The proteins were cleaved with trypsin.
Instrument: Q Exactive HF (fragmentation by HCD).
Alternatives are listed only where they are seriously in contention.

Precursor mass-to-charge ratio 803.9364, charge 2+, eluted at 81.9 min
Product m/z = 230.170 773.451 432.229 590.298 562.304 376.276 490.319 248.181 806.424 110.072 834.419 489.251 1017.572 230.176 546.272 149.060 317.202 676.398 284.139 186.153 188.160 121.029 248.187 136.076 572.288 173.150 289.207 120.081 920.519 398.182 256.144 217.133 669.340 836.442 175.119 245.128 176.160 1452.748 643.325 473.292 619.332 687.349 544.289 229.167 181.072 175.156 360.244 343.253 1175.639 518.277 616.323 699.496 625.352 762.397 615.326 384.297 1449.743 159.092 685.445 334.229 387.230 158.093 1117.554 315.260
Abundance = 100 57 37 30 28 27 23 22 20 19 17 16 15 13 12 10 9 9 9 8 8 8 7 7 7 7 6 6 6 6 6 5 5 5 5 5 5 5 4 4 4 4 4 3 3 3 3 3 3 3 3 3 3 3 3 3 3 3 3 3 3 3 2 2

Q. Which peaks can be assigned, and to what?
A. y1 376.276, y2 490.319, y3 676.398, y4 773.451, y5 920.519, y6 1017.572, y8 1175.639, b1 317.202, b2 432.229, b3 489.251, b4 590.298, b5 687.349, b6 834.419, b8 1117.554, y2-NH3 473.292, b4-H2O 572.288, b5-H2O 669.340, a1 289.207, a4 562.304, a6 806.424, int. PF-CO 217.133, int. PF 245.128, int. PW-CO 256.144, int. PW 284.139, int. PWN 398.182, Imm-F 120.081, Imm-W 159.092, cleaved tag 230.170

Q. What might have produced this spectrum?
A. (tmt)-SDGTPFPWNK(tmt) (firm)

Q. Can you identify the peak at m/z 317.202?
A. The ion at m/z 317.202 is b1, corresponding to the first residue (S), charge 1+.

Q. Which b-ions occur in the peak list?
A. b1, b2, b3, b4, b5, b6 and b8.